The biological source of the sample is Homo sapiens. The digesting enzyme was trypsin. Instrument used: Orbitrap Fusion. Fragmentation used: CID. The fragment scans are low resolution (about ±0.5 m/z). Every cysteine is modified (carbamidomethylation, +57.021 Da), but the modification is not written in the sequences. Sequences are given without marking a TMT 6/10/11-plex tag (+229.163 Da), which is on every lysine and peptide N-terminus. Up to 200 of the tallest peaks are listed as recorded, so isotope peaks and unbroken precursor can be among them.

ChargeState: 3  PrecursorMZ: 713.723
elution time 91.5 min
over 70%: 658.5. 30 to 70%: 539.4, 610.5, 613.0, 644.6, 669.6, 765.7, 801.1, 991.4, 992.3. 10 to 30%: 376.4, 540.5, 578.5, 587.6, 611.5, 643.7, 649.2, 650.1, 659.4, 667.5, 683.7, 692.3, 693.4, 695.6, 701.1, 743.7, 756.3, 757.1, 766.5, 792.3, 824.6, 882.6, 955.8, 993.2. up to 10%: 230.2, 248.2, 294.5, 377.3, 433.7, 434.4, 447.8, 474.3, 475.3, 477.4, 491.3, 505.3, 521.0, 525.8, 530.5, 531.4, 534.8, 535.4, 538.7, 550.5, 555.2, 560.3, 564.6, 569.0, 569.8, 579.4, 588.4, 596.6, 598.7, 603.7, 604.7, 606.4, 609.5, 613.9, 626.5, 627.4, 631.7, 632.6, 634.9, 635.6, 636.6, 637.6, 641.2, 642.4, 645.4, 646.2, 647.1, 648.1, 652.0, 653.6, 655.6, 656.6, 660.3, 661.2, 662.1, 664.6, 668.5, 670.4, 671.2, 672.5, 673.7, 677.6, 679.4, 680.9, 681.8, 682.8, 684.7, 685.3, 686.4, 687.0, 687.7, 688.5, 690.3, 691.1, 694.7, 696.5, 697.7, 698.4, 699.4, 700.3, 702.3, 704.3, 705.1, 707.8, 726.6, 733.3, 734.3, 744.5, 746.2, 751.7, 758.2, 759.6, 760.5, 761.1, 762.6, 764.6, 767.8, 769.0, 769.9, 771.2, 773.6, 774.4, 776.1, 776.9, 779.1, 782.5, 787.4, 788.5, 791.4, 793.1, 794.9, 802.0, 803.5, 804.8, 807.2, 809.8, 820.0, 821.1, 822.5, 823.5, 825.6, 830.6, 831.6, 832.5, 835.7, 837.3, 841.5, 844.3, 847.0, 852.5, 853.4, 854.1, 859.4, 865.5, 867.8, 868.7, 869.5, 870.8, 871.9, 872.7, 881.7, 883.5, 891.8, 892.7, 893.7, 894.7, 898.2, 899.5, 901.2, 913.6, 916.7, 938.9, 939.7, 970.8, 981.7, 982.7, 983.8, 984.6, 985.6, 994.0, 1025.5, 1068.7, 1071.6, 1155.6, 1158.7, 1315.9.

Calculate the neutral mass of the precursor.
Neutral mass = 3 × (m/z − 1.00728) = 2138.147 Da.

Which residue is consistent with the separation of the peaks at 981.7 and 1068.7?
The residue mass of serine (S) is 87.0, which matches the gap of 87.0.

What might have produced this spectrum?
  KFCSSSCITAYK [99%]

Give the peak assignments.
m/z 376.4: y1
m/z 377.3: y1+i
m/z 539.4: y2
m/z 540.5: y2+i
m/z 578.5: b6^2
m/z 587.6: b1
m/z 588.4: b1+i
m/z 610.5: y3
m/z 611.5: y3+i
m/z 658.5: b7^2
m/z 765.7: b9^2
m/z 792.3: b10-H2O^2
m/z 801.1: b10^2
m/z 824.6: y5
m/z 825.6: y5+i
m/z 882.6: b11^2
m/z 981.7: b4
m/z 1068.7: b5
m/z 1071.6: y7
m/z 1155.6: b6
m/z 1158.7: y8

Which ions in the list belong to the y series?
y1, y2, y3, y5, y7 and y8.